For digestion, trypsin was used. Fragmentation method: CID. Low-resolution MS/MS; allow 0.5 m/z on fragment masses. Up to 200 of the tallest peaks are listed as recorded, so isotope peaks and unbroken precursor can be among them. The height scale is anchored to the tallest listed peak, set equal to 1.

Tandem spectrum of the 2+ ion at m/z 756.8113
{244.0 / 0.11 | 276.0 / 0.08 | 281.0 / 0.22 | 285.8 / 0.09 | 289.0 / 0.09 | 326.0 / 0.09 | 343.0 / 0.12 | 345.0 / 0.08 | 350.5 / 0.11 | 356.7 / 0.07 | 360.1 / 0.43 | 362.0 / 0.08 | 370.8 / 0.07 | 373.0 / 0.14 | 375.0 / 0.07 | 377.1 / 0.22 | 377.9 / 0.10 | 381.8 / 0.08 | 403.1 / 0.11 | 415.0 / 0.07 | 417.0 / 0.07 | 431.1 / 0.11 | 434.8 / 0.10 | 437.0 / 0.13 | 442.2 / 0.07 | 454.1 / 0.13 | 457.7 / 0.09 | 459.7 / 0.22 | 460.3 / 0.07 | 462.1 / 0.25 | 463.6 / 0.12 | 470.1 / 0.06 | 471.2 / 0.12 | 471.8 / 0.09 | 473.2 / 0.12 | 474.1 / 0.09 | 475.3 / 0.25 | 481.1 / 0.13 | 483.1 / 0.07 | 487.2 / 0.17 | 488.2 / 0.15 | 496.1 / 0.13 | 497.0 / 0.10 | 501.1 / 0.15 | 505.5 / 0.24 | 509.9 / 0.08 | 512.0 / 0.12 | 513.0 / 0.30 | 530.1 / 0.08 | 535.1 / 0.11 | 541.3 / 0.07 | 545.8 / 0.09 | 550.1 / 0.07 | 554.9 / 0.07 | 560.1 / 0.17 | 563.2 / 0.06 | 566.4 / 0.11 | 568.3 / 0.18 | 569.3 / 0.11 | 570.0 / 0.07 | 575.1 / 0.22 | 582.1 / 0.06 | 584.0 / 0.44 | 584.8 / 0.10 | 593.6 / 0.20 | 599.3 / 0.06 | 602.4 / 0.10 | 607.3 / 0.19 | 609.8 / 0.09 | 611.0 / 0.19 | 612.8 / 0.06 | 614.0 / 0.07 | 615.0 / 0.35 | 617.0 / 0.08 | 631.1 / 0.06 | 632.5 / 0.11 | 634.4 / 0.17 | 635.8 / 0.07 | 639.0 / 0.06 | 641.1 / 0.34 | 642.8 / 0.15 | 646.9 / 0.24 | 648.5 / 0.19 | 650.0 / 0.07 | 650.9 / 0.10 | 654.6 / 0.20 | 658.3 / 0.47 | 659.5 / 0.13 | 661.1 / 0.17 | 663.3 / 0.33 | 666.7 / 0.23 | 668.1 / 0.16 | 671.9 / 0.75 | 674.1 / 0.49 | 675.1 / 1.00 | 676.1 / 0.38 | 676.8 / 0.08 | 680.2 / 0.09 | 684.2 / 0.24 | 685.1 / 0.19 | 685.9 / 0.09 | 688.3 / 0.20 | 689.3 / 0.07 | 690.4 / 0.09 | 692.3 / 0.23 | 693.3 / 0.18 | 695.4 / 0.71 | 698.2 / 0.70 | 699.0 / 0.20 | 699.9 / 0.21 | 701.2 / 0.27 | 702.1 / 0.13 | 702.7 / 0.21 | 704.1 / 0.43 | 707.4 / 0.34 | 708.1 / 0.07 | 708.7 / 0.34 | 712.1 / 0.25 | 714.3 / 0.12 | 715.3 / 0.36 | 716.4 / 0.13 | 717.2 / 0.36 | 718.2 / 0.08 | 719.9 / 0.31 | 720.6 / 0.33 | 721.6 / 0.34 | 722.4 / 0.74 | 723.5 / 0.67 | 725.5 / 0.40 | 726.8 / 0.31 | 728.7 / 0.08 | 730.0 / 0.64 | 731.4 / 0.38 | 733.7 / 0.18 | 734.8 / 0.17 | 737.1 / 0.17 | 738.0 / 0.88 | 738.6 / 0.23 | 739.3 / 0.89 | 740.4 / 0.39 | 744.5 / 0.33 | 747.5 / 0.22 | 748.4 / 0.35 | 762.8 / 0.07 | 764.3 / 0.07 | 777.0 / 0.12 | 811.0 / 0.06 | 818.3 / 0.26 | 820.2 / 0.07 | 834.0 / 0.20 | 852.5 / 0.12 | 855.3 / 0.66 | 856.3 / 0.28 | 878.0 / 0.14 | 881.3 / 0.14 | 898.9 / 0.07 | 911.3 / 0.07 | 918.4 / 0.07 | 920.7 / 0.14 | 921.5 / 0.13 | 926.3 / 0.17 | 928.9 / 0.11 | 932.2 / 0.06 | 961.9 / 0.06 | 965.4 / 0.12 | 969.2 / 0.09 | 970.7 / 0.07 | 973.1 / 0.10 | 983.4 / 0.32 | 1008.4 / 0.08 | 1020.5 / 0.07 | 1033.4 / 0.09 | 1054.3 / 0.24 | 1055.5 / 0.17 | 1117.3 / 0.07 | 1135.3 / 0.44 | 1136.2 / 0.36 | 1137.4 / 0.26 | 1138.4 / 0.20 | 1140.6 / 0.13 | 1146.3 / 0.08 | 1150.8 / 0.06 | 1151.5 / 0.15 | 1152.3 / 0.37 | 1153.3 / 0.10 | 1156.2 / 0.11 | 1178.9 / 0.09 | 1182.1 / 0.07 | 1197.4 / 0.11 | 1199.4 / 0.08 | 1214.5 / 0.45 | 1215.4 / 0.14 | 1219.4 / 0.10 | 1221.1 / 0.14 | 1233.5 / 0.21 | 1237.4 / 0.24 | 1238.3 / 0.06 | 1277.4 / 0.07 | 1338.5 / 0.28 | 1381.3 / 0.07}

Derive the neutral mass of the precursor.
The expression (m/z − 1.00728) × 2 evaluates to 1511.608 Da.

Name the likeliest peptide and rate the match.
AVQC[Carbamidomethyl]AQC[Carbamidomethyl]C[Carbamidomethyl]C[Carbamidomethyl]VTR (secure)

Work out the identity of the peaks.
ion	m/z
y4	535.1
y5	695.4
y6	855.3
y7	983.4
y8	1054.3
y9	1214.5
y10 2+	671.9
y11 2+	721.6
b5	530.1
b6	658.3
b7	818.3
b10	1237.4
b11	1338.5
b4-NH3	442.2
b10-H2O	1219.4
b6 13C	659.5
y6 13C	856.3
y8 13C	1055.5
y9 13C	1215.4
b10 13C	1238.3

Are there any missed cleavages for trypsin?
None present.

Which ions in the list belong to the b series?
b5, b6, b7, b10 and b11.